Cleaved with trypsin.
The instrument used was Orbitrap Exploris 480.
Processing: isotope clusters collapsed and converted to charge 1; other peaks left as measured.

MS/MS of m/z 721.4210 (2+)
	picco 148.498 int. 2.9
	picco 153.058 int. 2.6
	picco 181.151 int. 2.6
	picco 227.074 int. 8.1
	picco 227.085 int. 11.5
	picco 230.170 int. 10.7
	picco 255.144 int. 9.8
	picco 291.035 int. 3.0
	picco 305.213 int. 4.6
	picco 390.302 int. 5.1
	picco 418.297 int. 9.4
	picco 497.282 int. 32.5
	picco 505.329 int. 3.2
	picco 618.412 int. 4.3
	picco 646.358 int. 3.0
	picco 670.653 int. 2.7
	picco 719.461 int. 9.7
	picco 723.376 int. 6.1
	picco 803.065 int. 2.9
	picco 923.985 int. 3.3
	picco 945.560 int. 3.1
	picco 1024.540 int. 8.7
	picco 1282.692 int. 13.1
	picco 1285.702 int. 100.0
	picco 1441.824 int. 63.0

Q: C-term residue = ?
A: R, arginine.

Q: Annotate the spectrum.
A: 497.282 [y5], 723.376 [y7 +PE], 1024.540 [y10 +SLT], 418.297 [b1 +[TMTpro]-I], 505.329 [b2 +S], 618.412 [b3 +L], 719.461 [b4 +T], 945.560 [b6 +PE], 255.144 [y2-NH3], 390.302 [a1], 1441.824 [parent], 305.213 [intact tag]

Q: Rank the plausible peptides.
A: [TMTpro]-ISLTPEPGAPR (almost certain)

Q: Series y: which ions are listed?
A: y5, y7 and y10.

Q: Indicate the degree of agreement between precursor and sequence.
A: By calculation the m/z is 721.4203, which means an error of +0.9 ppm.

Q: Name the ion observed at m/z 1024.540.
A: m/z 1024.540: y10, the last 10 residues (SLTPEPGAPR), charge 1+.

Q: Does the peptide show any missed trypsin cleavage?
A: No.